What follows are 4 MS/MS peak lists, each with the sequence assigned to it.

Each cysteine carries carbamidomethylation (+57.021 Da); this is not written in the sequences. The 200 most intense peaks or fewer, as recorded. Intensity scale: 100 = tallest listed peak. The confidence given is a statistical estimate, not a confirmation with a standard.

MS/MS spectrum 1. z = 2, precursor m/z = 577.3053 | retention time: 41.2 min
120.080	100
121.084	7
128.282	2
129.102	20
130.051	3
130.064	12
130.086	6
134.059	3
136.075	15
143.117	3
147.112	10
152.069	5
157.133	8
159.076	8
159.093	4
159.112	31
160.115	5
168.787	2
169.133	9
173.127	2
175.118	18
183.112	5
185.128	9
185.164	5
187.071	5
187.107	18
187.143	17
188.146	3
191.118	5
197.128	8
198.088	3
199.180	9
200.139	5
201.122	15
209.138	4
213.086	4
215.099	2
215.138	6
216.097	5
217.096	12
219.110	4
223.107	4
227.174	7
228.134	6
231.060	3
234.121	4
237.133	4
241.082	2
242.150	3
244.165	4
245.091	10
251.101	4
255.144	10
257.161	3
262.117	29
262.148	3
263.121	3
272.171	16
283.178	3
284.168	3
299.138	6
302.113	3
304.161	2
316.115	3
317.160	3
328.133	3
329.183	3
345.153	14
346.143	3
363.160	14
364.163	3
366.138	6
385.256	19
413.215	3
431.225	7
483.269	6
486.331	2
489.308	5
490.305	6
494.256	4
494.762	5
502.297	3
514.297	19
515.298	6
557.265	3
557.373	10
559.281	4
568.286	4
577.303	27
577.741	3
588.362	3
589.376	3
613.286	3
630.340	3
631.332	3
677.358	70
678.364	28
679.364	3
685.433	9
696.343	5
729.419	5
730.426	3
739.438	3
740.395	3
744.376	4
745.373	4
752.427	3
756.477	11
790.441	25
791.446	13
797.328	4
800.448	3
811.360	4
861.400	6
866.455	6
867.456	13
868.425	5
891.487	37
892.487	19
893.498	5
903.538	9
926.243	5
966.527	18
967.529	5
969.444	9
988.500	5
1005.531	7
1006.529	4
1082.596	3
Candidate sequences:
#1 FNTLYEIPR isolated at M+1	almost certain
Modified residues: none; Bonds covered: 8 of 8
Assigned peaks: 120.080 (immonium F), 677.358 (y5), 891.487 (y7), 262.117 (b2), 678.364 (y5 13C), 790.441 (y6), 385.256 (y3), 892.487 (y7 13C), 514.297 (y4), 175.118 (y1), 187.143 (int TL-CO), 272.171 (y2), 136.075 (immonium Y), 363.160 (b3), 345.153 (b3-H2O), 791.446 (y6 13C), 245.091 (b2-NH3), 255.144 (y2-NH3), 197.128 (int TL-H2O), 1005.531 (y8), 121.084 (immonium F 13C), 515.298 (y4 13C), 215.138 (int TL), 988.500 (y8-NH3), 494.762 (y8-NH3++), 893.498 (y7 13C2), 216.097 (int NT), 234.121 (a2), 1006.529 (y8 13C), 568.286 (parent-NH3++), 346.143 (b3-NH3), 364.163 (b3 13C), 198.088 (int NT-H2O), 679.364 (y5 13C2), 329.183 (int NTL), 263.121 (b2 13C), 188.146 (int TL-CO 13C)

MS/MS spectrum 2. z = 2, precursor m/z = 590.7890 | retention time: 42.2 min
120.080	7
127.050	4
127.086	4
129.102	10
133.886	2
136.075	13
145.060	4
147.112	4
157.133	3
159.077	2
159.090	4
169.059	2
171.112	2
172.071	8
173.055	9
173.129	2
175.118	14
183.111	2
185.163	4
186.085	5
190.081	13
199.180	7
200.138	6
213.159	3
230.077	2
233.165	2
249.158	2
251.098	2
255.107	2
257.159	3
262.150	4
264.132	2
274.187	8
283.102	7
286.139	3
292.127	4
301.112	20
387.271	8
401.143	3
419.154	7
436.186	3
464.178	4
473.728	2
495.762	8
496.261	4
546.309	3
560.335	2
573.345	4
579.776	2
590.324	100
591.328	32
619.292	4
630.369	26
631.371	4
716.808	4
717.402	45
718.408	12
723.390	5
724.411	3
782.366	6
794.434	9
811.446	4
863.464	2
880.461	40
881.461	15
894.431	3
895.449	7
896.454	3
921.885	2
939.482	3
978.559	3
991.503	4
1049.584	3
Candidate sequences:
#1 N(+0.98)GQYSGWIVR	almost certain
Modified residues: deamidation on N1; Bonds covered: 8 of 9
Assigned peaks: 717.402 (y6), 880.461 (y7), 630.369 (y5), 301.112 (b3), 881.461 (y7 13C), 175.118 (y1), 136.075 (immonium Y), 718.408 (y6 13C), 173.055 (b2), 387.271 (y3), 495.762 (y8-H2O++), 274.187 (y2), 283.102 (b3-H2O), 186.085 (int GQ), 145.060 (a2), 496.261 (y8-H2O++ 13C), 573.345 (y4), 631.371 (y5 13C), 159.090 (immonium W), 991.503 (y8-NH3), 292.127 (int QY), 185.163 (int IV-CO), 464.178 (b4), 213.159 (int IV), 257.159 (y2-NH3), 264.132 (int QY-CO)

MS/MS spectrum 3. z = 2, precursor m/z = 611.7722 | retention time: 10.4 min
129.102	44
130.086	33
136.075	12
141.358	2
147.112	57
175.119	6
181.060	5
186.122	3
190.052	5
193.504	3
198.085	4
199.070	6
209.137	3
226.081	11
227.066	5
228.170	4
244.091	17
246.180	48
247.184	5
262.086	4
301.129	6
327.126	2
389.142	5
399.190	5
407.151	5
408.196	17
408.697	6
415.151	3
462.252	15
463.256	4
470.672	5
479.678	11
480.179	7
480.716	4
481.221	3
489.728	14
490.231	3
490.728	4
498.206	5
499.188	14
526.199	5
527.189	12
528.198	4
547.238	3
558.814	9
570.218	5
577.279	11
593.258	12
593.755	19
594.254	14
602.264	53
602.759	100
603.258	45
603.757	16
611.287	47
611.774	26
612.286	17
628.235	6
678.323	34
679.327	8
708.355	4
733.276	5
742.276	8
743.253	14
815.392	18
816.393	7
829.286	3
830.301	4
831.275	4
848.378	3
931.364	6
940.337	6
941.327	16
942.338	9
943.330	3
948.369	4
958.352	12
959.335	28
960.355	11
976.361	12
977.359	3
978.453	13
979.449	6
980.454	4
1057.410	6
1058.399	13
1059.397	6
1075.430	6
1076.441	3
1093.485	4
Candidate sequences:
#1 QDYHTDSEVK isolated at M+1	almost certain
Modified residues: none; Bonds covered: 8 of 9
Assigned peaks: 602.759 (parent-NH3++), 147.112 (y1), 602.264 (parent-H2O++), 246.180 (y2), 603.258 (parent-NH3++ 13C), 129.102 (y1-H2O), 678.323 (y6), 130.086 (y1-NH3), 959.335 (b8-NH3), 815.392 (y7), 244.091 (b2), 408.196 (y7++), 603.757 (parent-NH3++ 13C2), 462.252 (y4), 489.728 (y8++), 743.253 (b6-NH3), 978.453 (y8), 1058.399 (b9-NH3), 958.352 (b8-H2O), 527.189 (b4-NH3), 136.075 (immonium Y), 976.361 (b8), 226.081 (b2-H2O), 577.279 (y5), 479.678 (b8-H2O++), 679.327 (y6 13C), 742.276 (b6-H2O), 480.179 (b8-H2O++ 13C), 816.393 (y7 13C), 628.235 (b5-NH3), 301.129 (int YH), 1075.430 (b9), 408.697 (y7++ 13C), 1059.397 (b9-NH3 13C), 979.449 (y8 13C), 1057.410 (b9-H2O), 247.184 (y2 13C), 227.066 (b2-NH3), 389.142 (b3-H2O), 399.190 (y7-H2O++), 407.151 (b3), 526.199 (b4-H2O), 480.716 (y8-H2O++), 463.256 (y4 13C), 830.301 (b7-NH3), 228.170 (y2-H2O), 980.454 (y8 13C2), 948.369 (a8), 1093.485 (y9), 415.151 (b7-H2O++), 1076.441 (b9 13C), 547.238 (y9++), 977.359 (b8 13C), 490.231 (y8++ 13C), 481.221 (y8-H2O++ 13C)

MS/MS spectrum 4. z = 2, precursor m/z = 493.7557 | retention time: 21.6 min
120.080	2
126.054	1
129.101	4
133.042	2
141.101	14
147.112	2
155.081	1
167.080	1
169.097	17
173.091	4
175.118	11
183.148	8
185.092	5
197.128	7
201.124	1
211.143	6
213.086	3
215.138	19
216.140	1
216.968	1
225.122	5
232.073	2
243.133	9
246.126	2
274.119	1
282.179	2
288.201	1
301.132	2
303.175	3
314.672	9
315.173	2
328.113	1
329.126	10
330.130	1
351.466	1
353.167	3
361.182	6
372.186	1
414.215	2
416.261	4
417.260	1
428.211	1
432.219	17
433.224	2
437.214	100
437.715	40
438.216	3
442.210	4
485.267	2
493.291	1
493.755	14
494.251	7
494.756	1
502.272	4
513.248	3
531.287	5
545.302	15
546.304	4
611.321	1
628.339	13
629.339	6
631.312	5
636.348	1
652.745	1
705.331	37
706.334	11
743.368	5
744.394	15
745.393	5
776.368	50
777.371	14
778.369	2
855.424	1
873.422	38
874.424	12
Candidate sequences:
#1 ELDPDIQR isolated at M+1	highly likely
Modified residues: none; Bonds covered: 6 of 7
Assigned peaks: 215.138 (a2), 628.339 (y5), 175.118 (y1), 243.133 (b2), 314.672 (y5++), 629.339 (y5 13C), 531.287 (y4), 743.368 (y6), 225.122 (b2-H2O), 416.261 (y3), 303.175 (y2), 315.173 (y5++ 13C), 216.140 (a2 13C), 372.186 (y6++), 611.321 (y5-NH3)

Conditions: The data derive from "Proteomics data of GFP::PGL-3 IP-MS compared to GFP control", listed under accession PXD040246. Species of origin: Caenorhabditis elegans. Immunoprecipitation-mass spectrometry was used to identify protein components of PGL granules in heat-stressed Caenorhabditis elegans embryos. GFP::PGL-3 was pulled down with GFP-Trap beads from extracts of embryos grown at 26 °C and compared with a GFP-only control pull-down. Experimental condition: material: embryos; treatment: heat stress (26 °C); extract: GFP-Trap immunoprecipitation. The proteins had been digested by trypsin. Spectra were acquired by HCD fragmentation; the instrument was Orbitrap Exploris 480.